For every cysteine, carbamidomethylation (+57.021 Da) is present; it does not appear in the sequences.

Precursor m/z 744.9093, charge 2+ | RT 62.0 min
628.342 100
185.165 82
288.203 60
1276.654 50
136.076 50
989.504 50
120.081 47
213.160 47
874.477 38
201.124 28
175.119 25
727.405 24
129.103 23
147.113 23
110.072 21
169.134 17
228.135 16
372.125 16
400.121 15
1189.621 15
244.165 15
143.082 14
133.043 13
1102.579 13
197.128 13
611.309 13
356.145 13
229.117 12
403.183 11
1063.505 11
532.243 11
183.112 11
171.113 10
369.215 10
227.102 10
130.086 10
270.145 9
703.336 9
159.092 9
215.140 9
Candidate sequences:
1) VISSLDFVPQDLR - 99%
Formula: C67H109N17O21
Theoretical neutral mass: 1487.7984 Da
Matched intensity: 68%
Observed mass: 1487.804 Da
Residues the ladder does not order: V1-I2, P9-D11
Labelled peaks:
628.342 100 <y5>
185.165 82 <a2>
288.203 60 <y2>
1276.654 50 <y11>
136.076 50 <?>
989.504 50 <y8>
120.081 47 <imm(F)>
213.160 47 <b2>
874.477 38 <y7>
201.124 28 <IS internal>
175.119 25 <y1>
727.405 24 <y6>
129.103 23 <?>
147.113 23 <?>
110.072 21 <?>
169.134 17 <VP-CO internal>
228.135 16 <?>
372.125 16 <?>
400.121 15 <?>
1189.621 15 <y10>
244.165 15 <?>
143.082 14 <?>
133.043 13 <?>
1102.579 13 <y9>
197.128 13 <VP internal>
611.309 13 <y5-NH3>
356.145 13 <?>
229.117 12 <LD internal>
403.183 11 <SSLD internal>
1063.505 11 <?>
532.243 11 <?>
183.112 11 <IS-H2O internal>
171.113 10 <?>
369.215 10 <b4-H2O>
227.102 10 <?>
130.086 10 <?>
270.145 9 <?>
703.336 9 <?>
159.092 9 <?>
215.140 9 <?>

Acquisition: Peptides were generated by digestion with trypsin. For these spectra the fragmentation method was HCD.